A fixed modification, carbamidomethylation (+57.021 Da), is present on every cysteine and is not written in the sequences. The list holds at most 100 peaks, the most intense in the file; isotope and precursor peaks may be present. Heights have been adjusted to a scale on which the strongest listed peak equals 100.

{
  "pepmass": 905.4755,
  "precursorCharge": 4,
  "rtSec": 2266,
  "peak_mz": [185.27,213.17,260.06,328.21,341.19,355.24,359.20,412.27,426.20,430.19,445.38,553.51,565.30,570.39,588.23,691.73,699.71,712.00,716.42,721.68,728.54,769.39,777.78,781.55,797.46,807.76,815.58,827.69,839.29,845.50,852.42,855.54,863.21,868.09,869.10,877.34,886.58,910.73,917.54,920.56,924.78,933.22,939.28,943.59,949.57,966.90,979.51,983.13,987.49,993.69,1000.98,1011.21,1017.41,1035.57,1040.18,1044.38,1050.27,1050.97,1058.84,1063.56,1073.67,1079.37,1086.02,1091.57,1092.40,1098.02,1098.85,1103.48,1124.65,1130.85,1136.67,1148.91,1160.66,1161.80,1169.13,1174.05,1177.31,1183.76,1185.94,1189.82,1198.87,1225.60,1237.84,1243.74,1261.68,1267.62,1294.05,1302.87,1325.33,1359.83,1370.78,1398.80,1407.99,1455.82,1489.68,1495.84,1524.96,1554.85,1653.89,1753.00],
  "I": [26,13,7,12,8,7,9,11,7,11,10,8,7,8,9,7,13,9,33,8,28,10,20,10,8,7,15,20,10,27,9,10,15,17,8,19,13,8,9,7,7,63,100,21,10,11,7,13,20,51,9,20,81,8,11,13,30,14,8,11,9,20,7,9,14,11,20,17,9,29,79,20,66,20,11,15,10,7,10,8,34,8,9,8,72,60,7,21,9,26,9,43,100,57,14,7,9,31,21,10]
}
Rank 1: VLDGSVAYPLAHTNTDVLVVVGHTGCGAVGAALSAAR (0.99)
Mods: only the fixed ones
Calculated mass: 3617.8624 Da
Error: +2.9 ppm
Neutral mass: 3617.873 Da
Residues the ladder does not order: G4-S5, P9-L10, T13-D16, V17-L18, G30-R37
Explained peaks:
mz,ion
185.27,a2
213.17,b2
328.21,b3
570.39,y6-H2O
716.42,y8
728.54,y16²⁺
797.46,y9-H2O
815.58,y9
827.69,y18²⁺
845.50,y26³⁺
877.34,y19²⁺ or b17²⁺
886.58,y10
924.78,y20-H2O²⁺
939.28,y29³⁺
943.59,y11
983.13,y21²⁺
1050.27,y32³⁺
1098.02,y34³⁺
1103.48,y12
1136.67,y35³⁺
1160.66,y13
1161.80,y13 iso1
1174.05,y36³⁺
1189.82,y25-H2O²⁺
1198.87,y25²⁺
1243.74,y14-H2O
1261.68,y14
1267.62,y26²⁺
1302.87,y27²⁺
1398.80,y15
1407.99,y29²⁺
1455.82,y16
1489.68,y30²⁺
1524.96,y31²⁺
1554.85,y17
1653.89,y18
1753.00,y19

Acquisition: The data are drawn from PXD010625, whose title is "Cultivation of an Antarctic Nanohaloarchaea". Sample conditions: run type: fraction series; organism: Candidatus Nanohaloarchaeum antarcticus with Halorubrum lacusprofundi (enrichment co-culture); material: cells (whole cell protein extract); extract: SDS-PAGE gel slice, in-gel trypsin digest; fraction: gel slice below 52 kDa. Peptides were produced with trypsin as the protease. Instrument: Orbitrap Fusion Lumos. MS2 resolution: low (0.5 m/z tolerance).